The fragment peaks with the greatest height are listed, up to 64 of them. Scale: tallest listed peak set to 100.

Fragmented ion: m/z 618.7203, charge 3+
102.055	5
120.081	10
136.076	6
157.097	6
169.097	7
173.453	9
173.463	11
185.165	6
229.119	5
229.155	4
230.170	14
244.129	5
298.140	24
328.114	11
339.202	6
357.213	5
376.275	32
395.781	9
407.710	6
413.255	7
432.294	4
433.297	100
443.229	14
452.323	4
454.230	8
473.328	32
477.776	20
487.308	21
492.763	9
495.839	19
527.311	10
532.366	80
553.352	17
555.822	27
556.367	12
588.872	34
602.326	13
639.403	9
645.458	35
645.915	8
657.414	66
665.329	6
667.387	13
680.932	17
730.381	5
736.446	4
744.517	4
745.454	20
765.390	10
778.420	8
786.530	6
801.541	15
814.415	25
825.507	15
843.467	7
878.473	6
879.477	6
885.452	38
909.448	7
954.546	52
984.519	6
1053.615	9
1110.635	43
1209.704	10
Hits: {"(tmt)-VNITPAEVGVLVGK(tmt)": "99%"}
PTMs: a TMT 6/10/11-plex tag on the N-terminus and a TMT 6/10/11-plex tag on K14
Chemical formula: C79[13C]8H150N18[15N]2O23
Precursor error: -0.1 ppm
Backbone bonds with an ion: 10 of 13
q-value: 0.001
From protein: Profilin-1 (PFN1, P07737)
Taxon: Homo sapiens
Measured neutral mass: 1853.139 Da
Order not shown by the fragments: V1-I3, P5-A6
Peak labels: 102.055 -> imm(E) | 157.097 -> internal VG | 169.097 -> internal PA | 229.119 -> internal EV | 230.170 -> whole tag | 298.140 -> internal PAE | 376.275 -> y1 | 433.297 -> y2 | 454.230 -> internal PAEVG | 532.366 -> y3 | 556.367 -> b3 | 639.403 -> b4-H2O | 657.414 -> b4 | 744.517 -> y5 | 801.541 -> y6 | 825.507 -> b6 | 954.546 -> b7 | 1053.615 -> b8 | 1110.635 -> b9 | 1209.704 -> b10

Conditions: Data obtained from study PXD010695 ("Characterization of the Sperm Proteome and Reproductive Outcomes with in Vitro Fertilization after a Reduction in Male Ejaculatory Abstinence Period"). Source species: Homo sapiens. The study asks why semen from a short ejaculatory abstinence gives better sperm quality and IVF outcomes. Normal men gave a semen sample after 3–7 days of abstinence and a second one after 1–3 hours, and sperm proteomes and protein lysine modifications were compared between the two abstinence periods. Protease for the digest: trypsin. MS instrument: Orbitrap Fusion | fragmentation: HCD.